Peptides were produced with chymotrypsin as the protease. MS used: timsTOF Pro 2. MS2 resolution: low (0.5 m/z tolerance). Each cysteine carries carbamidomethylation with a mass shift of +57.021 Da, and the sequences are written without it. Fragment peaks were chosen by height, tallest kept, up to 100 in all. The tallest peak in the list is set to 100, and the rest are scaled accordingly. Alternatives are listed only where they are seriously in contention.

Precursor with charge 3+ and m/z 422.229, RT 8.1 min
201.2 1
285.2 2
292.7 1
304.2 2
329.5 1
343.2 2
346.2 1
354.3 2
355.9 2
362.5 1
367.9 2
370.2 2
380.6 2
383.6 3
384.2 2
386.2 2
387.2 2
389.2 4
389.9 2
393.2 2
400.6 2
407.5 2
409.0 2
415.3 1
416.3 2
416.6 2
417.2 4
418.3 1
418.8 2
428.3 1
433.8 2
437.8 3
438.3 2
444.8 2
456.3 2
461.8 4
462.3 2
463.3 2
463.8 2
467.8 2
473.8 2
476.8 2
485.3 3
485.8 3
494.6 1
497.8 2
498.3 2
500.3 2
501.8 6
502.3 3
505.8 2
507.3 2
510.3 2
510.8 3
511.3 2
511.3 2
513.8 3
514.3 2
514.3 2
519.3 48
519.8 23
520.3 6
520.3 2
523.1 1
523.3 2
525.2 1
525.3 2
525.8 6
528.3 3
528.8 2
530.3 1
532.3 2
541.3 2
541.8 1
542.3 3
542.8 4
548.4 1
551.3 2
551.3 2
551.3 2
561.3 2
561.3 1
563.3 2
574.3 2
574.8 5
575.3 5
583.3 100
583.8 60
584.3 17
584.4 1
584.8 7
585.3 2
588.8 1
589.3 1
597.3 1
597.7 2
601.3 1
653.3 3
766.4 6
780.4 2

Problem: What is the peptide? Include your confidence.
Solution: VKDRLGGRSGGY
Confidence: 0.99
Also possible: -

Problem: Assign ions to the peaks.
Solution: 343.2 [b3], 461.8 [y9^2+], 485.3 [b9^2+], 513.8 [b10^2+], 519.3 [y10^2+], 542.3 [b11^2+], 583.3 [y11^2+], 653.3 [y7], 766.4 [y8]

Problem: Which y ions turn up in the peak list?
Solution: y7, y8, y9, y10 and y11.

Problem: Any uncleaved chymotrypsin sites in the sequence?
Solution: 1 left uncut: after L5.

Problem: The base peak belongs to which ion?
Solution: m/z 583.3 is assigned as y11^2+, that is, the last 11 residues (KDRLGGRSGGY), charge 2+.